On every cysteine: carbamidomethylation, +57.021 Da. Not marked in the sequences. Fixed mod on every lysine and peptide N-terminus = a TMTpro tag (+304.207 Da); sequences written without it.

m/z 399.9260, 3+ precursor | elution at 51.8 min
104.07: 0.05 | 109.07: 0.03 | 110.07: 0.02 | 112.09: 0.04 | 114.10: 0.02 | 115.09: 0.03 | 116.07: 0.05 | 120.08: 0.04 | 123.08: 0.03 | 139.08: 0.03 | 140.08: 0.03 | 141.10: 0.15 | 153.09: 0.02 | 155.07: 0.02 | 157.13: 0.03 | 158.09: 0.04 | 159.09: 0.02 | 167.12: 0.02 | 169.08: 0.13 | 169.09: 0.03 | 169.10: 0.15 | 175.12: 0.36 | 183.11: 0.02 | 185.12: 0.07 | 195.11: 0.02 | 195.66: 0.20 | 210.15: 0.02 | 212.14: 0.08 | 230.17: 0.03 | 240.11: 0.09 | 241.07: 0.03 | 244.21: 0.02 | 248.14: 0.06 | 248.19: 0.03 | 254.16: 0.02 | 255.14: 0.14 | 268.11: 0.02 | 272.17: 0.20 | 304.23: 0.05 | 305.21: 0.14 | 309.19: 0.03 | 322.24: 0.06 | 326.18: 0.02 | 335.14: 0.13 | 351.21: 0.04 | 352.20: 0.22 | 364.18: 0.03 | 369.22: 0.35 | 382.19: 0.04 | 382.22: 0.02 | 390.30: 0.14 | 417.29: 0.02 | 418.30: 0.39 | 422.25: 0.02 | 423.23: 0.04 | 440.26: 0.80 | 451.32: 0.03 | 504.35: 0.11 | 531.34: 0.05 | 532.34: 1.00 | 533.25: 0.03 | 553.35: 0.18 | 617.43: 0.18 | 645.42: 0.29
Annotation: 175.12 = y1 +R, 272.17 = y2 +P, 369.22 = y3 +P, 185.12 = y3(2+), 440.26 = y4 +A, 553.35 = y5 +I, 418.30 = b1 +I, 532.34 = b2 +N, 645.42 = b3 +L, 158.09 = y1-NH3, 254.16 = y2-H2O, 255.14 = y2-NH3, 351.21 = y3-H2O, 352.20 = y3-NH3, 422.25 = y4-H2O, 423.23 = y4-NH3, 382.22 = y7-NH3(2+), 390.30 = a1, 504.35 = a2, 617.43 = a3, 141.10 = internal AP-CO, 167.12 = internal PP-CO, 169.10 = internal AP, 195.11 = internal PP, 112.09 = immonium R-NH3, 305.21 = tag ion
Call: INLIAPPR
Estimated probability: 0.99
Close rivals: none found
Mods: only the fixed ones
Molecular formula: C49[13C]7H97N13[15N]2O13
Theoretical neutral mass: 1196.7566 Da
Mass error: -0.3 ppm
Explained intensity: 76%
Species: Homo sapiens
Measured neutral mass: 1196.756 Da

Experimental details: The sample was obtained from Homo sapiens. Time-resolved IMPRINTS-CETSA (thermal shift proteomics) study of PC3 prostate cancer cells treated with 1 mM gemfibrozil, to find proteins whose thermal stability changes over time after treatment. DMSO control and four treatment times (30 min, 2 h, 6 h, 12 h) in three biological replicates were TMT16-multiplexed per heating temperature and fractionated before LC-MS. PC3 cells treated with gemfibrozil or DMSO, heat-challenged at several temperatures, soluble proteins digested, TMT16 labelled and pooled per temperature, fractionated offline, analysed on a Q Exactive. The sample: strain: PC3; fraction: 18. Peptides were produced with trypsin as the protease. For these measurements the instrument was Q Exactive and fragmentation was done by HCD.